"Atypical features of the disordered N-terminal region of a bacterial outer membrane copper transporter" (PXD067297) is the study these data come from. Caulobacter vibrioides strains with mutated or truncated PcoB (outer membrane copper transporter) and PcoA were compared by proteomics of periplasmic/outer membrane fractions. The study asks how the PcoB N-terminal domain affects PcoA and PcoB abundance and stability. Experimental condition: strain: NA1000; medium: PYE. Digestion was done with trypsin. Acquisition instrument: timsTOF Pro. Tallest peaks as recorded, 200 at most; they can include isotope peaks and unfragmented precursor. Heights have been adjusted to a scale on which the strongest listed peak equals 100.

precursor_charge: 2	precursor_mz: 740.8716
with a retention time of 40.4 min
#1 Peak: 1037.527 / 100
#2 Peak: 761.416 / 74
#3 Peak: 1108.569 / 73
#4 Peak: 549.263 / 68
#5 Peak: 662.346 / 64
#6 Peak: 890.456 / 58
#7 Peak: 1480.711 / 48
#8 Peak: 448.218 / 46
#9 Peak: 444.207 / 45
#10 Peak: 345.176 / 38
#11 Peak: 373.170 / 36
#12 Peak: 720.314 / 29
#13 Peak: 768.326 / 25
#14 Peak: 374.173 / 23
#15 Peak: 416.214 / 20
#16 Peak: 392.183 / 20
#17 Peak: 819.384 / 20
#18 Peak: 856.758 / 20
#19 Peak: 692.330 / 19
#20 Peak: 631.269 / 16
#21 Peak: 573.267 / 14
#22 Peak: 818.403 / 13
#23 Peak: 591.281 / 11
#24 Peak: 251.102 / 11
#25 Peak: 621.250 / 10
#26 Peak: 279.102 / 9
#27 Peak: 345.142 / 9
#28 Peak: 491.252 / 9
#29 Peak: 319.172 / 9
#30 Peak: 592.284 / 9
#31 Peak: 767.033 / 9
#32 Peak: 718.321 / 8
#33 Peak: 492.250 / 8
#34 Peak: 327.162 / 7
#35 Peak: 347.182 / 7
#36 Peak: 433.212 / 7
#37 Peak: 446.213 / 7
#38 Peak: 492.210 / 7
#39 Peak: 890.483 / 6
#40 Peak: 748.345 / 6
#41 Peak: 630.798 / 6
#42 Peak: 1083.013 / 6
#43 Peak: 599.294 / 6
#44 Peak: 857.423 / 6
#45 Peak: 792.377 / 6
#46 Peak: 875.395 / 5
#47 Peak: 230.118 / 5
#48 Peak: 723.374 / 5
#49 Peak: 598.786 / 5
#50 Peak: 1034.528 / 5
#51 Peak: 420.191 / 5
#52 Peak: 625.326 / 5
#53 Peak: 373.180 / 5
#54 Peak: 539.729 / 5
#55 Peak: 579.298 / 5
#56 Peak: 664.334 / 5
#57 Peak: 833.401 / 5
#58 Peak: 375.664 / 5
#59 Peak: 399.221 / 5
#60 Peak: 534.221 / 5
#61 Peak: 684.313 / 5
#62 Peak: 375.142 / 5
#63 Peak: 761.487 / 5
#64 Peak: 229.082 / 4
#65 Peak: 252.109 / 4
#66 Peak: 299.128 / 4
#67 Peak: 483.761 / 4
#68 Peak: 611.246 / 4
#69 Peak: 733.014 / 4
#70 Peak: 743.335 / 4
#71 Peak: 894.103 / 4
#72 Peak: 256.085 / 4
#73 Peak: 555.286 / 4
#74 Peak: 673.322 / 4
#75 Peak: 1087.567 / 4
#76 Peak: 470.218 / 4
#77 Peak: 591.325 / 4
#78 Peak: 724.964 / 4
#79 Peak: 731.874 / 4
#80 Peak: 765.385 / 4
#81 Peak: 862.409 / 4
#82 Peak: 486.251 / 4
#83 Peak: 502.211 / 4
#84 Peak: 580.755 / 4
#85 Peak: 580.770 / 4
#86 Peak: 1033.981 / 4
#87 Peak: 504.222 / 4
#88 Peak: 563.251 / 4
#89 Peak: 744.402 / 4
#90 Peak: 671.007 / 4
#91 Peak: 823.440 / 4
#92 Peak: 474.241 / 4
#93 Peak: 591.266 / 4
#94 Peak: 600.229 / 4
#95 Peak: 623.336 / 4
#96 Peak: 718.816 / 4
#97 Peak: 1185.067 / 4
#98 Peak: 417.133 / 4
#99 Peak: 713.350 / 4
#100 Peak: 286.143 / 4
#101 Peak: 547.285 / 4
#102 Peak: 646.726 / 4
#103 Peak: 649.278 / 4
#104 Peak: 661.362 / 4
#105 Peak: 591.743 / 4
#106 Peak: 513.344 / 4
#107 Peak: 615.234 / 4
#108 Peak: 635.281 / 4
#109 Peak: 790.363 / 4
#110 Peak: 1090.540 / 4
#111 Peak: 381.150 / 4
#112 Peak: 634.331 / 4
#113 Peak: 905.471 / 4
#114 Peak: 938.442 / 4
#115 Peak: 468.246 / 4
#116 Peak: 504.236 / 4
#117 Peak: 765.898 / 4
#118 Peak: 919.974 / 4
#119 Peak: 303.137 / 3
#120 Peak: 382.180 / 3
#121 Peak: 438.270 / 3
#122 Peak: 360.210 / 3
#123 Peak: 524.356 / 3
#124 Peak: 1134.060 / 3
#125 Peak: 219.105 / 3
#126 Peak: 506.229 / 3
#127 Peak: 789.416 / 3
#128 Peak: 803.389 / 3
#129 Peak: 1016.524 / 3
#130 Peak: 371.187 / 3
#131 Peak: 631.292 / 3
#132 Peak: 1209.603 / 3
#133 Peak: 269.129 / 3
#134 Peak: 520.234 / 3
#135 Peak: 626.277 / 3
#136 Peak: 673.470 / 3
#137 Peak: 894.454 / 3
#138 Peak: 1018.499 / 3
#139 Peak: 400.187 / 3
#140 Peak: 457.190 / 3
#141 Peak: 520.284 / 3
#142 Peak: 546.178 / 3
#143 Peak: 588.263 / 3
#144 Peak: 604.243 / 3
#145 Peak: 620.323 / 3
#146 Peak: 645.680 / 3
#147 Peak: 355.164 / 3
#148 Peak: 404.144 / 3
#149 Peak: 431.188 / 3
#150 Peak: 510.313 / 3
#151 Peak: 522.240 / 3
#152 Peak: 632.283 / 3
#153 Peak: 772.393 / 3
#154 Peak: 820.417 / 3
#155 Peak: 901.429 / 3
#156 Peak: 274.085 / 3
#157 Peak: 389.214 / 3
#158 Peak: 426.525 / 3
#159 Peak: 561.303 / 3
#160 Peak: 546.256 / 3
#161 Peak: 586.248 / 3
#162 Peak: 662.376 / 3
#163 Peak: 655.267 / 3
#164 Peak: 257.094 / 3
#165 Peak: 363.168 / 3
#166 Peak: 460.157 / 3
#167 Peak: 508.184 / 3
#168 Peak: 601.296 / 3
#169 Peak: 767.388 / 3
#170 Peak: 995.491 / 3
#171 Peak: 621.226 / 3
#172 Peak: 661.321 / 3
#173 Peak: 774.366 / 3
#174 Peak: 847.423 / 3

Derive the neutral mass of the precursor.
That works out to 1479.729 Da: (m/z − 1.00728) × 2.

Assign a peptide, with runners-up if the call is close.
ASDVAFEVLTESGR
Match confidence: confident, 99%

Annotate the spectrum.
m/z 319.172: y(3)
m/z 345.176: a(4)
m/z 355.164: b(4)-18
m/z 373.170: b(4)
m/z 416.214: a(5)
m/z 431.188: y(4)-17
m/z 444.207: b(5)
m/z 448.218: y(4)
m/z 549.263: y(5)
m/z 573.267: b(6)-18
m/z 591.281: b(6)
m/z 592.284: b(6) 13C
m/z 662.346: y(6)
m/z 720.314: b(7)
m/z 731.874: precursor-18^2
m/z 744.402: y(7)-17
m/z 761.416: y(7)
m/z 819.384: b(8)
m/z 890.456: y(8)
m/z 1037.527: y(9)
m/z 1090.540: y(10)-18
m/z 1108.569: y(10)